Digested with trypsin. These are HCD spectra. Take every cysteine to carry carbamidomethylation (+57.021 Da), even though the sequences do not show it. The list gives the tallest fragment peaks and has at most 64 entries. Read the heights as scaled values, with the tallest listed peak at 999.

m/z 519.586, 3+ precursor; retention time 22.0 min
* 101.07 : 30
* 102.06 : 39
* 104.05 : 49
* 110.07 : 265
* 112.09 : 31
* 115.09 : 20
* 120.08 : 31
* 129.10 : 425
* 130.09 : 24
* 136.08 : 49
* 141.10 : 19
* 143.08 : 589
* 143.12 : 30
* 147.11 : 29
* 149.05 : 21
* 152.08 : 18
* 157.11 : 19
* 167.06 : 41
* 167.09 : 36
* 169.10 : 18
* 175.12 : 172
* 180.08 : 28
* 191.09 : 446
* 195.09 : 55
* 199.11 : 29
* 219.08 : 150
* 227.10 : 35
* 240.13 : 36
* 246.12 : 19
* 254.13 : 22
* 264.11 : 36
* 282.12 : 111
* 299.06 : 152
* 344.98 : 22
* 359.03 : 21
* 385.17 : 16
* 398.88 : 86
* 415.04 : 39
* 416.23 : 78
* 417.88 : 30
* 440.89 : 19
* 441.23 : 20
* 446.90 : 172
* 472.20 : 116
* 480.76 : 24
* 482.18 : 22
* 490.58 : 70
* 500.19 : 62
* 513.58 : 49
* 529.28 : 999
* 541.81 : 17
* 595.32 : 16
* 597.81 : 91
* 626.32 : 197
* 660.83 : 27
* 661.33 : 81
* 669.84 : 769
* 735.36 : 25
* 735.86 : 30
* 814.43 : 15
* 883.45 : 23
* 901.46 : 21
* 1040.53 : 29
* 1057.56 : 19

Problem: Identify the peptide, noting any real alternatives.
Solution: SMSGHPEAAQMVRR
Match confidence: high, 99%
Next best: -

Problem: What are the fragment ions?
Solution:
mz,ion
529.28,y9^2+
669.84,y12^2+
143.08,AA internal
191.09,a2
110.07,imm. H
626.32,y11^2+
446.90,y12^3+
175.12,y1
219.08,b2
472.20,a5
282.12,SGH internal
597.81,y10^2+
661.33,y12-NH3^2+
416.23,y7^2+
490.58,y13^3+
500.19,b5
195.09,GH internal
104.05,imm. M
513.58,precursor-H2O^3+
102.06,imm. E
264.11,SGH-H2O internal
167.09,GH-CO internal
227.10,PE internal
112.09,imm. R-NH3
735.86,y13^2+ isotope
417.88,y11^3+
101.07,imm. Q
1040.53,y9-NH3
199.11,PE-CO internal
660.83,y12-H2O^2+
735.36,y13^2+
480.76,y8^2+
482.18,b5-H2O
115.09,AA-CO internal
1057.56,y9
157.11,y1-H2O
814.43,y7-NH3